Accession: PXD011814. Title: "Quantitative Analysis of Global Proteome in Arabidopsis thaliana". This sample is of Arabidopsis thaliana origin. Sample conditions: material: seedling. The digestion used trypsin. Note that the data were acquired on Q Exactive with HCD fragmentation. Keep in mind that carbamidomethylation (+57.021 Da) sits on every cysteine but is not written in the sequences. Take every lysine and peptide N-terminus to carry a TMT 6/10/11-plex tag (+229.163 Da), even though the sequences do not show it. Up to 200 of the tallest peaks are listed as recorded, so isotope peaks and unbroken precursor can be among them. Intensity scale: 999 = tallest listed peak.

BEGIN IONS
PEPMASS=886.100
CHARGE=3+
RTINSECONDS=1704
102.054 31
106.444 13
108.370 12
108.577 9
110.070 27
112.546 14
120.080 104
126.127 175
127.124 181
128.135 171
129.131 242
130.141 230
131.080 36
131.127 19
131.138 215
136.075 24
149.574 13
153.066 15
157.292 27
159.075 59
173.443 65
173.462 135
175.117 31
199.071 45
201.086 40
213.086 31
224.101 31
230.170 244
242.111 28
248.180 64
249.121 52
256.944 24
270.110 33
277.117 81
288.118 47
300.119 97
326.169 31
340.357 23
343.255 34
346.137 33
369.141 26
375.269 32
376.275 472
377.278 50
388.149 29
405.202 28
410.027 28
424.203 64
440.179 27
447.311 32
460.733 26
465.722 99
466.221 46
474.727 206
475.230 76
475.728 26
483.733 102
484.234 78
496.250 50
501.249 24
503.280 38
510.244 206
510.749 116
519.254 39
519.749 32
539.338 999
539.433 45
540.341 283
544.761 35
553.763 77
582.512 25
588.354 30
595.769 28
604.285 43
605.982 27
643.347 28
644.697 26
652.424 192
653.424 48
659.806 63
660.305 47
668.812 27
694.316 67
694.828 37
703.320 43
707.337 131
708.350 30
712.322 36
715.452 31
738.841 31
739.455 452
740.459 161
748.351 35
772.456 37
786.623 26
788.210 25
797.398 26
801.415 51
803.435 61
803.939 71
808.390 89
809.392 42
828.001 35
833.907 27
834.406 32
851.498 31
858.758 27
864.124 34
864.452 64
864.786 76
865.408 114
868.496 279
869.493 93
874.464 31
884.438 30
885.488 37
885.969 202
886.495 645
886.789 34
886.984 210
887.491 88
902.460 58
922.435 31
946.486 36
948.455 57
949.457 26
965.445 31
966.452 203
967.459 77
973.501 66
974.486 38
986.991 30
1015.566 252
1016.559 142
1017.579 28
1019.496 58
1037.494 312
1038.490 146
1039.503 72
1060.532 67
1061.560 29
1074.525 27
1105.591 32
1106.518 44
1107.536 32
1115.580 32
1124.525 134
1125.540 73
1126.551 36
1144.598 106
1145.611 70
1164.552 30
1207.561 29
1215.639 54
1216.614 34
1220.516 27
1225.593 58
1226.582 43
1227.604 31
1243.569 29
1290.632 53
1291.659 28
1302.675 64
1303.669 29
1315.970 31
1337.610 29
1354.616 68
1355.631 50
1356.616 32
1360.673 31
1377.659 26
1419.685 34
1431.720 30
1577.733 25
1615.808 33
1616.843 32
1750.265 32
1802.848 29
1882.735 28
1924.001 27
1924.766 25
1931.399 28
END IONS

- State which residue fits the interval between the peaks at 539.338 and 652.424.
  A difference of 113.086 is observed; it matches leucine or isoleucine (L/I), residue mass 113.084.

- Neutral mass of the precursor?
  The neutral mass is 2655.278 Da, from (m/z − 1.00728) × 3.

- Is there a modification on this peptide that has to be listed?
  Yes, list oxidation on M4.

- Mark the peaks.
  - 376.275: y(1) +K
- 539.338: y(2) +Y
- 652.424: y(3) +I
- 739.455: y(4) +S
- 868.496: y(5) +E
- 1015.566: y(6) +F
- 1144.598: y(7) +E
- 1215.639: y(8) +A
- 1302.675: y(9) +S
- 1431.720: y(10) +E
- 343.255: b(1) +L
- 503.280: b(2) +C
- 707.337: b(4) +GM[+15.9949]
- 808.390: b(5) +T
- 865.408: b(6) +G
- 966.452: b(7) +T
- 1037.494: b(8) +A
- 1124.525: b(9) +S
- 1354.616: b(11) +TE
- 643.347: b(4)-CH4SO
- 801.415: b(6)-CH4SO
- 902.460: b(7)-CH4SO
- 948.455: b(7)-H2O
- 973.501: b(8)-CH4SO
- 1060.532: b(9)-CH4SO
- 1106.518: b(9)-H2O
- 1207.561: b(10)-H2O
- 1577.733: b(14)-CH4SO
- 131.080: int TG-CO
- 159.075: int TG
- 201.086: int AE
- 249.121: int EF-CO
- 270.110: int ESA-H2O
- 277.117: int EF
- 288.118: int ESA
- 102.054: E immonium
- 120.080: F immonium
- 136.075: Y immonium
- 230.170: whole tag
- 126.127: tag reporter
- 127.124: tag reporter
- 128.135: tag reporter
- 129.131: tag reporter
- 130.141: tag reporter
- 131.138: tag reporter
- 377.278: y(1) iso1
- 540.341: y(2) iso1
- 653.424: y(3) iso1
- 740.459: y(4) iso1
- 809.392: b(5) iso1
- 869.493: y(5) iso1
- 949.457: b(7)-H2O iso1
- 967.459: b(7) iso1
- 1038.490: b(8) iso1
- 1145.611: y(7) iso1
- 1303.669: y(9) iso1
- 1355.631: b(11) iso1

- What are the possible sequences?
  LCGM[+15.9949]TGTASTESAEFESIYK (99%)

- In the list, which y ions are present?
  y1, y2, y3, y4, y5, y6, y7, y8, y9 and y10.

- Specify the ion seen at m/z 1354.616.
  The peak at m/z 1354.616 is the ion b(11), which here means the first 11 residues (LCGMTGTASTE), charge 1+.